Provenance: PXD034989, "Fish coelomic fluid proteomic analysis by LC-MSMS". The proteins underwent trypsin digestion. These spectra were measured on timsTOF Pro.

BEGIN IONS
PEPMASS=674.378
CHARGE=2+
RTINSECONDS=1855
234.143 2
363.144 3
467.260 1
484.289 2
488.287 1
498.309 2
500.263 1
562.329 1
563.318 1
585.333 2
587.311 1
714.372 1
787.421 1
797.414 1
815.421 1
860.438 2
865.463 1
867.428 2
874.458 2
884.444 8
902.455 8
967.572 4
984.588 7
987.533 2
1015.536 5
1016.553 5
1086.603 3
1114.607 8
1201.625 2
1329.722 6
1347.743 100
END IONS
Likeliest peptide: RVLDTETSLVSK (near certain, 99%)
PTMs: none; Molecular formula: C57H102N16O21; Theoretical neutral mass: 1346.7405 Da; Explained intensity: 79%; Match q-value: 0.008; Precursor neutral mass: 1346.741 Da
Peak labels: 234.143 [y2], 467.260 [b4-NH3], 484.289 [b4], 585.333 [b5], 587.311 [y11-H2O++], 714.372 [b6], 787.421 [a7], 797.414 [b7-H2O], 815.421 [b7], 874.458 [a8], 884.444 [b8-H2O], 902.455 [b8], 1015.536 [b9], 1086.603 [a10], 1114.607 [b10], 1201.625 [b11], 1347.743 [prec]